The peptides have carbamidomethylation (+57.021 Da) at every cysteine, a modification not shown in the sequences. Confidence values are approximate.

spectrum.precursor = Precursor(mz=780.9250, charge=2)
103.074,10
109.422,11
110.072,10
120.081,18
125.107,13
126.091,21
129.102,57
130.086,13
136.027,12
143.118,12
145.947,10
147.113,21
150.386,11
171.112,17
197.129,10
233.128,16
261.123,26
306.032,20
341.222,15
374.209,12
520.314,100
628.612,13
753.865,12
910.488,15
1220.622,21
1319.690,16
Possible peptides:
  [Acetyl]-KAVDAGLNVMPYIK - 0.35
Observed mass: 1559.835 Da
Assignments: 129.10: y1-H2O, 130.09: y1-NH3, 143.12: a1, 147.11: y1, 171.11: b1, 233.13: internal-PY-CO, 261.12: internal-PY, 341.22: b3, 374.21: internal-PYI, 520.31: y4, 910.49: b9, 1220.62: y11, 1319.69: y12

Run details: In terms of species, the sample is from Homo sapiens. Recorded for this sample: run type: fraction series; material: kidney cortex biopsy, pooled; fraction: gel slice 08. Proteins were proteolysed with trypsin. The mass spectrometer was Q Exactive HF.